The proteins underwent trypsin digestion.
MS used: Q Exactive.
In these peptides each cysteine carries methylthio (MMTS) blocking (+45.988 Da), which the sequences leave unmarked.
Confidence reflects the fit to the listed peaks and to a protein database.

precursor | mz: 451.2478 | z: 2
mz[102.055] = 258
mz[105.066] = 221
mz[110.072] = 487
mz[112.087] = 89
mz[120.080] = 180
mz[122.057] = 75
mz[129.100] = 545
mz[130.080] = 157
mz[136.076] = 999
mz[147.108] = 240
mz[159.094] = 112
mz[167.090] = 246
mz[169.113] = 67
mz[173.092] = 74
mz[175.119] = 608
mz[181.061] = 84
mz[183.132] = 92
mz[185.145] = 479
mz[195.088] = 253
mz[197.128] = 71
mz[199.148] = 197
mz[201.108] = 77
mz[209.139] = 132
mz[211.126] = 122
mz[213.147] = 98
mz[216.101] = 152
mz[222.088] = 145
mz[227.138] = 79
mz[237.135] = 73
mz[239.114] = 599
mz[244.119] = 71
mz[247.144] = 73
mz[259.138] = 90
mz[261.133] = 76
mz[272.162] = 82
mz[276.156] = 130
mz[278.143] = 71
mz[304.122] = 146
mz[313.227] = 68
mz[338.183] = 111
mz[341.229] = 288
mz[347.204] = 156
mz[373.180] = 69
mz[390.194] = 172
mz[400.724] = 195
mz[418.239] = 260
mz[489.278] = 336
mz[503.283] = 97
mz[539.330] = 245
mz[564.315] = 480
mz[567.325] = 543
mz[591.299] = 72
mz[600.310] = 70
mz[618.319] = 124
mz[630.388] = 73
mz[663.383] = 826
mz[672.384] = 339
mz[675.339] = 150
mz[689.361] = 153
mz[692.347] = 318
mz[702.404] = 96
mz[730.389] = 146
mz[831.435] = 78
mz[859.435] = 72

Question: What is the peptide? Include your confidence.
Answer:
* THVFLER	95%

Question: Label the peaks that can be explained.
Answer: 175.12: y1, 564.32: y4, 663.38: y5, 400.72: y6++, 239.11: b2, 338.18: b3, 102.06: imm E, 110.07: imm H, 112.09: imm R-NH3, 120.08: imm F
Likely interfering peptide: RLAPEYEAAATR, 3+, precursor 449.91. Ions: 341.23: b3, 347.20: y3, 418.24: y4, 489.28: y5, 567.33: b5, 618.32: y6, 730.39: b6, 859.44: b7